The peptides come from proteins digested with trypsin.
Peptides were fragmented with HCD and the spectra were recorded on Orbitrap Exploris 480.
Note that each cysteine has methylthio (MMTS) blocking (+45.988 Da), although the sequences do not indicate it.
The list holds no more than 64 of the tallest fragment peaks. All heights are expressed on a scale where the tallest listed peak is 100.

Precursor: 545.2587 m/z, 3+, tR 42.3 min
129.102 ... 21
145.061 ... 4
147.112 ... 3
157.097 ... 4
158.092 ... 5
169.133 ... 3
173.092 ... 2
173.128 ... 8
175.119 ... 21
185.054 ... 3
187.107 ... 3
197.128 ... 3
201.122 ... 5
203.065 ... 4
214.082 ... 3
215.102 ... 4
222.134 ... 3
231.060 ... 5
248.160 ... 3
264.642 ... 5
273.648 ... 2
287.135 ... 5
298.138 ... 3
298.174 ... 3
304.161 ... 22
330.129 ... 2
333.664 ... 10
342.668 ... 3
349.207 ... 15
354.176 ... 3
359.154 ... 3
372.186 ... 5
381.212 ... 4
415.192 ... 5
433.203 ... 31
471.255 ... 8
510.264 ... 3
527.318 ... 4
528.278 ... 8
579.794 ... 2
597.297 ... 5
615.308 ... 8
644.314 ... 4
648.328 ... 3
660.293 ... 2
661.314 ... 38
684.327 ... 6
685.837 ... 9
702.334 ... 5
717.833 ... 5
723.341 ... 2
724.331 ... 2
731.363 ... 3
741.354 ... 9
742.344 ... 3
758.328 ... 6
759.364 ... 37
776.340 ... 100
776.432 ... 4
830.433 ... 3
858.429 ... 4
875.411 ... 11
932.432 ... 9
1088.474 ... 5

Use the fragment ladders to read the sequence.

A neutral mass of 1632.754 Da follows from the precursor at m/z 545.2587 with charge 3+.

y ions, from the C-terminus, starting at water plus a proton (19.018):
y1 175.119: +156.101 = R
y2 304.161: +129.042 = E
y3 433.203: +129.042 = E
y5 661.314: +228.111 = maybe D + L/I, or E + V, or M + P; order not shown
y6 776.340: +115.026 = D
y7 875.411: +99.071 = V
y8 932.432: +57.021 = G
Gap between the last y ion and the whole peptide (MH+): 701.33 = a gap that this step does not resolve

b series, reading in from the N-terminus, initial value a proton (1.007):
b 372.186: +371.179 = a gap that this step does not resolve
b 471.255: +99.069 = V
b 528.278: +57.023 = G
b 615.308: +87.030 = S
b 702.334: +87.026 = S
b 759.364: +57.030 = G
b 858.429: +99.065 = V
b 1088.474: +230.045 = a mass that would fit D + D

Joining the ladders at b 1088.474 and y 661.314: 115.02 = D
Joining the ladders at b 1088.474 and y 433.203: 113.09 = L/I

What the steps support is [gap 371.179]VGSSGVDDLEER; they leave the rest open. I and L are not distinguished.

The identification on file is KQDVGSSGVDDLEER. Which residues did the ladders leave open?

371.179: KQD, 371.180 by calculation
Whole peptide: calculated 1632.759 Da, measured 1632.754.

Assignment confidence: almost certain, 99%
Peak identities:
m/z 175.119: y1
m/z 304.161: y2
m/z 433.203: y3
m/z 273.648: y4 2+
m/z 661.314: y5
m/z 776.340: y6
m/z 875.411: y7
m/z 932.432: y8
m/z 372.186: b3
m/z 471.255: b4
m/z 528.278: b5
m/z 264.642: b5 2+
m/z 615.308: b6
m/z 702.334: b7
m/z 759.364: b8
m/z 858.429: b9
m/z 1088.474: b11
m/z 158.092: y1-NH3
m/z 287.135: y2-NH3
m/z 415.192: y3-H2O
m/z 758.328: y6-H2O
m/z 354.176: b3-H2O
m/z 510.264: b5-H2O
m/z 597.297: b6-H2O
m/z 684.327: b7-H2O
m/z 342.668: b7-H2O 2+
m/z 741.354: b8-H2O
m/z 731.363: a8
m/z 830.433: a9
m/z 129.102: internal VG-CO
m/z 145.061: internal GS
m/z 157.097: internal VG
m/z 187.107: internal DV-CO
m/z 203.065: internal DD-CO
m/z 215.102: internal DV
m/z 231.060: internal DD
m/z 330.129: internal VDD
m/z 359.154: internal DVGS